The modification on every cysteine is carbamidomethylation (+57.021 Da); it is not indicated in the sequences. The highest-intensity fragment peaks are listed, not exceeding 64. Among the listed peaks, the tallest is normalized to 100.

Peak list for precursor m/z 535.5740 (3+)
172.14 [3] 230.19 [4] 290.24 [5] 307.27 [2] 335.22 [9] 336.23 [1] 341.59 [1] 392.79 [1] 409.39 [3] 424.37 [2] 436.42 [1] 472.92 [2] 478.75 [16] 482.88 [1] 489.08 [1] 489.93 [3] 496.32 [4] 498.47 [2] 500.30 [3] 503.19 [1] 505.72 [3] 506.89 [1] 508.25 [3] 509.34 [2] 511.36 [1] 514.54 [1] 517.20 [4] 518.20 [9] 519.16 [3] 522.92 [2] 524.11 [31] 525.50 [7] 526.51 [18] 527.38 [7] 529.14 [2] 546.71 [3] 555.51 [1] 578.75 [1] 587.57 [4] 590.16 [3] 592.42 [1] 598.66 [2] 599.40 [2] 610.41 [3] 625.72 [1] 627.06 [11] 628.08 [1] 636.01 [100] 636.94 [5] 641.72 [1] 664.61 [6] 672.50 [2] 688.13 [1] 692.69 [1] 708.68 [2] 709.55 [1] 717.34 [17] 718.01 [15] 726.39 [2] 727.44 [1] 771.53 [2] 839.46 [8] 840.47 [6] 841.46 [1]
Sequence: GNYPYREDNSAYR
Conf.: firm
Mods: none
Share of listed intensity explained: 47%
Backbone bonds with an ion: 7 of 12
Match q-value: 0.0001
Protein: Signal peptide, CUB and EGF-like domain-containing protein 3 (CGI_10020353, K1R890)
Protein positions: 1326-1338
Residues the ladder does not order: G1-N2, R6-D8, A11-R13
Fragment annotation: y10^2 (636.01), y11^2 (717.34), y11^3 (478.75), y10-18^2 (627.06), b3 (335.22), y4 (496.32), y9^2 (587.57), y5 (610.41), b2 (172.14), y3 (409.39), y8^2 (505.72), b8^2 (498.47)

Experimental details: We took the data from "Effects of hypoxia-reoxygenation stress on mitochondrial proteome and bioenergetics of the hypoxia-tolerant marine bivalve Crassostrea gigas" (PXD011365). This sample is of Magallana gigas origin. Experimental condition: material: gill mitochondria; extract: phosphoprotein-enriched mitochondrial proteins. Proteins were subjected to digestion with trypsin. Fragment m/z values are accurate only to about 0.5.